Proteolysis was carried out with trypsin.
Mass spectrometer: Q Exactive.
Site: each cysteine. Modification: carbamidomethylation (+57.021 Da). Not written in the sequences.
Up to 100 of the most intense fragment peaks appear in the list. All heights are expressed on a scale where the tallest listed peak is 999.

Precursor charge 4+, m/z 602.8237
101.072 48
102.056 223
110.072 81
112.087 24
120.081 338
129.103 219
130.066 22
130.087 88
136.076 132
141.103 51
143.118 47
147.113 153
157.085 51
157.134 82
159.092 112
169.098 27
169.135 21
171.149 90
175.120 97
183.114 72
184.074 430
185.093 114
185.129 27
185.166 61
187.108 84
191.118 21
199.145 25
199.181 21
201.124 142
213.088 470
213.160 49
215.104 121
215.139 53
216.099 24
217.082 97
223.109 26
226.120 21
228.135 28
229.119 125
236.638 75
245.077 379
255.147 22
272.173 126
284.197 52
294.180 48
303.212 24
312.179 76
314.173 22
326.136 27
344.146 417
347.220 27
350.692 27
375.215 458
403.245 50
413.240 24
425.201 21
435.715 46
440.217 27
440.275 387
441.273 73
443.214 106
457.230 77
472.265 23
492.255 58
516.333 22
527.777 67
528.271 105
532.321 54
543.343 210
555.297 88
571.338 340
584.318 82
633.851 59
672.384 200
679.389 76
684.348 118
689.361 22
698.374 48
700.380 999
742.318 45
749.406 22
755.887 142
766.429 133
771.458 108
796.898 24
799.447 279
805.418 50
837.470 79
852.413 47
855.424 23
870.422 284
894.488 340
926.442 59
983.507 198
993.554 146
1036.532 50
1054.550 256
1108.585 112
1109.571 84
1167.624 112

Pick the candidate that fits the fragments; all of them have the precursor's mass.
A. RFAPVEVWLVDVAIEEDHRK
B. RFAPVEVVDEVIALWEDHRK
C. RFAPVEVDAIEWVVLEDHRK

B
Looking at matched b and y ions, we get 13 for A, 24 for B and 13 for C.

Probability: 99%
Peak assignments: immonium E (102.06) | immonium H (110.07) | immonium R-NH3 (112.09) | immonium F (120.08) | y1-H2O (129.10) | y1-NH3 (130.09) | internal-AP-CO (141.10) | y1 (147.11) | internal-IA-CO (157.13) | immonium W (159.09) | internal-AP (169.10) | internal-VV-CO (171.15) | internal-IA (185.13) | internal-VI-CO (185.17) | internal-VD-CO (187.11) | internal-VV (199.15) | internal-VE-CO (201.12) | internal-VI (213.16) | internal-VD (215.10) | internal-DE-CO (217.08) | internal-VE (229.12) | b4²⁺ (236.64) | internal-DE (245.08) | internal-VIA (284.20) | y2 (303.21) | internal-VVD (314.17) | internal-VDE-H2O (326.14) | internal-VDE (344.15) | a3 (347.22) | b6²⁺ (350.69) | b3 (375.22) | internal-EVIA (413.24) | y6²⁺ (435.72) | y3 (440.28) | internal-EVVD (443.21) | internal-DEVI (457.23) | b4 (472.27) | y7²⁺ (492.26) | y8²⁺ (527.78) | a5 (543.34) | y4 (555.30) | b5 (571.34) | y9²⁺ (584.32) | y10²⁺ (633.85) | a6 (672.38) | y5 (684.35) | y11-H2O²⁺ (689.36) | y11²⁺ (698.37) | b6 (700.38) | y12²⁺ (755.89) | y13-NH3²⁺ (796.90) | b7 (799.45) | y13²⁺ (805.42) | y6-H2O (852.41) | y6 (870.42) | y7 (983.51) | y8-H2O (1036.53) | y8 (1054.55) | y9 (1167.62)